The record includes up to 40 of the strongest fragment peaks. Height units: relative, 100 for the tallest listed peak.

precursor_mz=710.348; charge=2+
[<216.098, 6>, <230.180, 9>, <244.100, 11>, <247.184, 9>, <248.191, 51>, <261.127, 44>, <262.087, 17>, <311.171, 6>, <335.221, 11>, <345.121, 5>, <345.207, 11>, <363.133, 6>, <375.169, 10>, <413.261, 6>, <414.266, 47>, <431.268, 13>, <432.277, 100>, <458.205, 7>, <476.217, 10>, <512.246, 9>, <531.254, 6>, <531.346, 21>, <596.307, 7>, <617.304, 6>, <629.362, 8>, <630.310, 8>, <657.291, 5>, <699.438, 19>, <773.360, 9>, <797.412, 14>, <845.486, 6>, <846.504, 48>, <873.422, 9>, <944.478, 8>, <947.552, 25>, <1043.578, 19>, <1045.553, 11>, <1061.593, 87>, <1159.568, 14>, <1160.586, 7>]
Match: IM[Oxidation]NTFS[Phospho]VVPSPK[Label:2H(4)], secure
Monoisotopic mass: 1418.6819 Da | Bonds covered: 8 of 11 | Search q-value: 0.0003 | Measured neutral mass: 1418.681 Da | Residues the ladder does not order: I1-M2, S6-V7, P11-K12
Assignments:
[<216.098, 6> int. NT, <230.180, 9> y2-H2O, <244.100, 11> n/a, <247.184, 9> n/a, <248.191, 51> y2, <261.127, 44> b2, <262.087, 17> int. M[Oxidation]N, <311.171, 6> b3-CH4SO, <335.221, 11> y3, <345.121, 5> int. M[Oxidation]NT-H2O, <345.207, 11> n/a, <363.133, 6> int. M[Oxidation]NT, <375.169, 10> b3, <413.261, 6> n/a, <414.266, 47> y4-H2O, <431.268, 13> n/a, <432.277, 100> y4, <458.205, 7> b4-H2O, <476.217, 10> b4, <512.246, 9> n/a, <531.254, 6> n/a, <531.346, 21> y5, <596.307, 7> n/a, <617.304, 6> n/a, <629.362, 8> n/a, <630.310, 8> n/a, <657.291, 5> n/a, <699.438, 19> y7-H3PO4, <773.360, 9> n/a, <797.412, 14> y7, <845.486, 6> n/a, <846.504, 48> y8-H3PO4, <873.422, 9> n/a, <944.478, 8> y8, <947.552, 25> y9-H3PO4, <1043.578, 19> n/a, <1045.553, 11> n/a, <1061.593, 87> y10-H3PO4, <1159.568, 14> y10, <1160.586, 7> y10 isotope]

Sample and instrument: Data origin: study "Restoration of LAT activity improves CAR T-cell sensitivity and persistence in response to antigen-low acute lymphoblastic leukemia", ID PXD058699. The analysed material came from Homo sapiens. Digestion was done with trypsin. Data were collected on Q Exactive HF-X. Processing: isotope clusters collapsed and converted to charge 1; other peaks left as measured.